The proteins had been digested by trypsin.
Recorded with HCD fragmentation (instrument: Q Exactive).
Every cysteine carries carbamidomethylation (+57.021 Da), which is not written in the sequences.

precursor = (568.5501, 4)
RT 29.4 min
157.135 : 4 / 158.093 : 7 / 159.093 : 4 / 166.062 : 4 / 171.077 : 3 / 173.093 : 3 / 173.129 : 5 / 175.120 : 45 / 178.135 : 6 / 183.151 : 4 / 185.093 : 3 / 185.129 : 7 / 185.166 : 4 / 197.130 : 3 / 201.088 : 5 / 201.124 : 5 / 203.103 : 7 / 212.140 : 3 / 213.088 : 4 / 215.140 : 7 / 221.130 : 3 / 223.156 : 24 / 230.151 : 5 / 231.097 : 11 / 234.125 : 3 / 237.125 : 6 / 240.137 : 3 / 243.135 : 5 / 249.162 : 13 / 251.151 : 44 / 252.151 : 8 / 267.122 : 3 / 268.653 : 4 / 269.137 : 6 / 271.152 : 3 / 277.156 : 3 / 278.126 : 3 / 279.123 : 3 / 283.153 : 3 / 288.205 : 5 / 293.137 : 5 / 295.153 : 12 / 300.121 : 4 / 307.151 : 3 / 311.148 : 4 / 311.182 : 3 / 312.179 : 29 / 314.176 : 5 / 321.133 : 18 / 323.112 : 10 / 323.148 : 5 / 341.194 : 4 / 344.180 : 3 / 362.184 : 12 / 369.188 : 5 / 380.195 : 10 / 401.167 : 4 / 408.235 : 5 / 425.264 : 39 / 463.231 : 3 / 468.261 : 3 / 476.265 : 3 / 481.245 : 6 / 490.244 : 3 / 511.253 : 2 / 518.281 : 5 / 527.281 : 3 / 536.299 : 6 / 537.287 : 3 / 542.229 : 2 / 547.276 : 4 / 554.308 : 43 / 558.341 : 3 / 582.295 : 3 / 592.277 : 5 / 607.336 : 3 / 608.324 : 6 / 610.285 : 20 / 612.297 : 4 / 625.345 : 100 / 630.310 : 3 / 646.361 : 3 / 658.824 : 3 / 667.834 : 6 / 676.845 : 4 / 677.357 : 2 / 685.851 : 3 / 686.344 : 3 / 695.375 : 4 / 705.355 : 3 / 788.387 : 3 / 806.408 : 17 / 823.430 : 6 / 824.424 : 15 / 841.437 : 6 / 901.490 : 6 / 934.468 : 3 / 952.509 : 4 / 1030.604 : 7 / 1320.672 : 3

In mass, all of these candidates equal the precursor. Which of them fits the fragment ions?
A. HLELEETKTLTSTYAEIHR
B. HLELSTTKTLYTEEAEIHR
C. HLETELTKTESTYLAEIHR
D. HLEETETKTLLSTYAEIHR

Candidate C.

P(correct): 0.99
Peak annotations:
- LA-CO internal, 157.135
- y1-NH3, 158.093
- AE-CO internal, 173.093
- y1, 175.120
- LA internal, 185.129
- LT-H2O internal, 197.130
- AE internal, 201.088
- ET-CO internal, 203.103
- TK-H2O internal, 212.140
- ET-H2O internal, 213.088
- LT internal, 215.140
- a2, 223.156
- TK internal, 230.151
- ET internal, 231.097
- LE internal, 243.135
- YL-CO internal, 249.162
- b2, 251.151
- y4-H2O++, 268.653
- YL internal, 277.156
- y2-NH3, 295.153
- y2, 312.179
- b6++, 362.184
- b3, 380.195
- y3-NH3, 408.235
- y3, 425.264
- b4-H2O, 463.231
- b4, 481.245
- b9-H2O++, 518.281
- b9++, 527.281
- y4-H2O, 536.299
- y4-NH3, 537.287
- y4, 554.308
- a5, 582.295
- b5-H2O, 592.277
- y5-H2O, 607.336
- y5-NH3, 608.324
- b5, 610.285
- y5, 625.345
- b12-H2O++, 676.845
- b12++, 685.851
- b6-H2O, 705.355
- b7-H2O, 806.408
- b7, 824.424
- y7, 901.490
- b8, 952.509